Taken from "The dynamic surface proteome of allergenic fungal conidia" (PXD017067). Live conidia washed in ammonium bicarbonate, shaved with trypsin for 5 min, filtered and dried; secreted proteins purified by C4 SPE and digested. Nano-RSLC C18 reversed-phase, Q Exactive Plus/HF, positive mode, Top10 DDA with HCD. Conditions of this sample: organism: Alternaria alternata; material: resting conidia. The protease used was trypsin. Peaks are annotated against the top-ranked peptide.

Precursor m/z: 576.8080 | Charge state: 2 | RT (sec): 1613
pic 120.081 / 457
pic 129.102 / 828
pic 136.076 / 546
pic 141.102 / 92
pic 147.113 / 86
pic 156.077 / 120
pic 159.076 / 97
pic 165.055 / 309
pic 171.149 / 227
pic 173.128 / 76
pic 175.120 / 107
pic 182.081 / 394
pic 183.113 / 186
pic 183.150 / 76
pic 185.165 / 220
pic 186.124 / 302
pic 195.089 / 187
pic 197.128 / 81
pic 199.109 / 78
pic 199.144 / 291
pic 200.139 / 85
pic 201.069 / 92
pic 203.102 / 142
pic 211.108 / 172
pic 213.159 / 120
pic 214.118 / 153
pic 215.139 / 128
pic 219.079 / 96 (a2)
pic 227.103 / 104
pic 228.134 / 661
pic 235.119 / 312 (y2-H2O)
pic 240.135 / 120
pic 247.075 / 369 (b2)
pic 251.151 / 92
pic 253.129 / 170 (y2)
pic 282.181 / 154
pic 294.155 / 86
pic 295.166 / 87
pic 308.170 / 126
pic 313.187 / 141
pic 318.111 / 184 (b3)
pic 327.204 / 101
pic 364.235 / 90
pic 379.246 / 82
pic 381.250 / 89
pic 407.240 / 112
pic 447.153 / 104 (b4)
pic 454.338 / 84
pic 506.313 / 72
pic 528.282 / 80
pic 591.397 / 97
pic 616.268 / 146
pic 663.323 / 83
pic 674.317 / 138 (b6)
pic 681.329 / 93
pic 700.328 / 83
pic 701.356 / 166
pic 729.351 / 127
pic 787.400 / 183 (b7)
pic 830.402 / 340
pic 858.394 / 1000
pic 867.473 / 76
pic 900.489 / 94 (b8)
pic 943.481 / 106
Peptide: MDAEKVLIHP (0.75); alternatively another sequence or form (0.25)
Neutral mass: 1151.601 Da